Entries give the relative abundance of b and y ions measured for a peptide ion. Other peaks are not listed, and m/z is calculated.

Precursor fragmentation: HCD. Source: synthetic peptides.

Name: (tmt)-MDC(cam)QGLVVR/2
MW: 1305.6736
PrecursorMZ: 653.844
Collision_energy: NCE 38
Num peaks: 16
175.119 100 y1
274.187 11 y2
361.211 20 b1
373.256 8 y3
476.238 51 b2
486.340 4 y4
543.361 11 y5
636.268 11 b3
671.420 7 y6
764.327 11 b4
821.348 61 b5
831.451 48 y7
934.432 40 b6
946.477 17 y8
1033.501 16 b7
1132.569 8 b8

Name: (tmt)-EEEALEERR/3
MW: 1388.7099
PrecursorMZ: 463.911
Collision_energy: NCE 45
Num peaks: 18
166.114 24 y2²⁺
175.119 100 y1
230.635 18 y3²⁺
295.156 3 y4²⁺
331.220 20 y2
351.698 3 y5²⁺
359.213 42 b1
387.217 7 y6²⁺
451.738 2 y7²⁺
460.263 29 y3
488.255 69 b2
516.259 2 y8²⁺
589.305 39 y4
617.298 79 b3
688.335 23 b4
702.389 2 y5
773.426 4 y6
801.419 4 b5

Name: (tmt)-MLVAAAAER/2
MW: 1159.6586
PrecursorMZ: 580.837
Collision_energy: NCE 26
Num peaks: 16
175.119 100 y1
304.162 2 y2
361.211 47 b1
375.199 5 y3
446.236 4 y4
474.295 41 b2
517.273 12 y5
573.363 38 b3
588.310 34 y6
644.400 26 b4
687.378 34 y7
715.437 45 b5
786.474 46 b6
800.462 63 y8
857.512 36 b7
986.554 68 b8

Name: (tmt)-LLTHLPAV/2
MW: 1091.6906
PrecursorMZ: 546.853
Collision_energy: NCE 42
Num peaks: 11
118.086 2 y1
189.123 13 y2
286.176 45 y3
343.254 27 b1
347.726 20 b4²⁺
399.260 2 y4
404.268 3 b5²⁺
456.338 40 b2
557.386 100 b3
694.445 42 b4
807.529 5 b5

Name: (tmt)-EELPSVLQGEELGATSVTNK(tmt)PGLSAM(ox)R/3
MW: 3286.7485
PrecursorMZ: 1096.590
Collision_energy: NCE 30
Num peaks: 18
175.119 12 y1
359.213 25 b1
488.255 50 b2
601.339 100 b3
747.382 50 y7
785.424 12 b5
867.972 12 y15²⁺
884.493 50 b6
924.514 12 y16²⁺
997.577 38 b7
1125.635 38 b8
1202.639 12 y21²⁺
1271.194 62 b20²⁺
1311.699 12 b10
1319.730 12 y10
1344.215 62 y24²⁺
1400.757 12 y25²⁺
1440.742 12 b11

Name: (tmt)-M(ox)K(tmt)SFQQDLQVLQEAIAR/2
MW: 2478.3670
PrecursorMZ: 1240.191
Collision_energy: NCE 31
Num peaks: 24
175.119 25 y1
246.156 9 y2
430.277 30 y4
559.320 6 y5
687.378 11 y6
734.464 10 b2
790.929 6 b9²⁺
800.462 24 y7
840.463 6 b10²⁺
897.005 6 b11²⁺
899.531 10 y8
968.564 8 b4
1025.556 9 b13²⁺
1052.092 27 y16²⁺
1061.074 7 b14²⁺
1117.616 10 b15²⁺
1140.674 100 y10
1153.135 9 b16²⁺
1224.681 9 b6
1255.700 10 y11
1339.708 37 b7
1383.759 16 y12
1658.886 9 y14
1745.918 9 y15

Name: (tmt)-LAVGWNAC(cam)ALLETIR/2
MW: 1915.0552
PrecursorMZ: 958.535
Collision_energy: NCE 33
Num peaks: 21
175.119 41 y1
288.203 10 y2
343.254 96 b1
389.251 21 y3
414.291 100 b2
513.360 75 b3
570.381 30 b4
631.377 11 y5
744.461 7 y6
756.461 22 b5
870.503 20 b6
941.541 16 b7
975.529 13 y8
1046.566 15 y9
1160.609 35 y10
1172.608 10 b9
1285.693 12 b10
1346.688 15 y11
1403.710 46 y12
1502.778 19 y13
1573.816 25 y14

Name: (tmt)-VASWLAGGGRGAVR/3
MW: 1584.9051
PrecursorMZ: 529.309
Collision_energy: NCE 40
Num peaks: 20
175.119 100 y1
274.187 3 y2
329.239 31 b1
365.209 6 y8²⁺
400.276 34 b2
400.728 8 y9²⁺
402.246 25 y4
457.270 4 y10²⁺
487.308 97 b3
550.310 7 y11²⁺
593.826 12 y12²⁺
621.351 7 b11²⁺
629.344 38 y13²⁺
656.870 11 b12²⁺
673.387 67 b4
706.404 14 b13²⁺
729.411 9 y8
786.471 15 b5
800.449 12 y9
913.533 5 y10

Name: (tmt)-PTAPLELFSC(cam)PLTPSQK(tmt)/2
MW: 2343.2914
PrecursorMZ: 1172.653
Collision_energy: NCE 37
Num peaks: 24
327.223 2 b1
376.276 27 y1
428.271 52 b2
499.308 63 b3
504.334 12 y2
591.366 8 y3
596.361 6 b4
688.419 100 y4
709.445 16 b5
789.467 20 y5
838.487 48 b6
902.551 2 y6
951.571 26 b7
999.604 29 y7
1098.640 14 b8
1159.634 6 y8
1185.672 8 b9
1246.666 5 y9
1345.702 6 b10
1393.735 4 y10
1506.819 2 y11
1555.839 3 b12
1656.887 2 b13
1845.998 2 y14

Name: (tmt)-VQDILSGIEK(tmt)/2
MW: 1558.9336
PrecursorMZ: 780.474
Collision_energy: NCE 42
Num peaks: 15
329.239 49 b1
376.276 46 y1
457.297 20 b2
505.318 22 y2
572.324 100 b3
618.402 5 y3
675.424 12 y4
685.408 21 b4
762.456 14 y5
798.492 8 b5
875.540 7 y6
885.524 4 b6
942.546 5 b7
988.624 3 y7
1055.630 1 b8

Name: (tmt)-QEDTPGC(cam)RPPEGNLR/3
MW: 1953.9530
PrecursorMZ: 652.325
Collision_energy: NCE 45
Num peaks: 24
175.119 62 y1
288.203 7 y2
343.185 5 y6²⁺
358.229 29 b1
391.711 6 y7²⁺
402.246 3 y3
459.267 47 y4
469.762 1 y8²⁺
487.271 23 b2
587.280 5 b8²⁺
588.310 9 y5
602.298 100 b3
626.814 7 y11²⁺
677.338 12 y12²⁺
685.363 35 y6
703.346 32 b4
734.852 2 y13²⁺
748.854 2 b11²⁺
777.364 6 b12²⁺
782.416 79 y7
800.399 2 b5
834.386 3 b13²⁺
857.420 8 b6
1017.451 4 b7

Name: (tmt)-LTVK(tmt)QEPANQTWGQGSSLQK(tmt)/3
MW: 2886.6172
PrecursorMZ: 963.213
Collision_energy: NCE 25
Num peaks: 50
343.254 14 b1
376.276 31 y1
444.302 6 b2
450.818 8 b4²⁺
488.785 4 y7²⁺
504.334 31 y2
514.847 10 b5²⁺
517.296 8 y8²⁺
543.370 6 b3
579.368 90 b6²⁺
610.335 14 y9²⁺
617.418 18 y3
627.895 4 b7²⁺
660.859 6 y10²⁺
663.413 18 b8²⁺
704.450 24 y4
720.435 29 b9²⁺
724.888 2 y11²⁺
781.910 8 y12²⁺
784.464 71 b10²⁺
791.482 20 y5
834.988 100 b11²⁺
848.504 71 y6
865.955 55 y14²⁺
900.628 4 b4
928.028 94 b12²⁺
930.476 10 y15²⁺
956.538 39 b13²⁺
976.562 18 y7
1020.568 90 b14²⁺
1028.687 4 b5
1033.584 98 y8
1049.078 37 b15²⁺
1092.594 33 b16²⁺
1136.110 18 b17²⁺
1157.729 43 b6
1173.134 16 y17²⁺
1192.652 27 b18²⁺
1219.663 53 y9
1222.669 6 y18²⁺
1256.682 24 b19²⁺
1273.192 24 y19²⁺
1320.711 27 y10
1325.819 8 b8
1439.862 6 b9
1448.770 6 y11
1562.812 4 y12
1567.921 6 b10
1668.969 4 b11
1730.902 16 y14

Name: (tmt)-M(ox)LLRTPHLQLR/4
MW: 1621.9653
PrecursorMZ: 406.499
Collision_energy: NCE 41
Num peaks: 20
175.119 93 y1
265.176 7 y4²⁺
288.203 50 y2
333.706 16 y5²⁺
377.206 23 b1
380.241 24 b4²⁺
416.262 100 y3
430.765 13 b5²⁺
432.756 1 y7²⁺
479.291 3 b6²⁺
490.290 11 b2
510.807 1 y8²⁺
529.346 90 y4
547.821 3 b7²⁺
567.349 10 y9²⁺
603.374 4 b3
623.891 3 y10²⁺
666.405 14 y5
763.457 16 y6
864.505 3 y7

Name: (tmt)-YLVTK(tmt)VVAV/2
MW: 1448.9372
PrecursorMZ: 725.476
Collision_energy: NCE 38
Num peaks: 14
189.123 2 y2
393.234 48 b1
506.318 40 b2
532.349 67 b5²⁺
581.884 100 b6²⁺
605.386 30 b3
631.418 98 b7²⁺
666.936 44 b8²⁺
706.434 13 b4
744.518 7 y5
845.566 20 y6
944.634 12 y7
1057.718 16 y8
1063.692 2 b5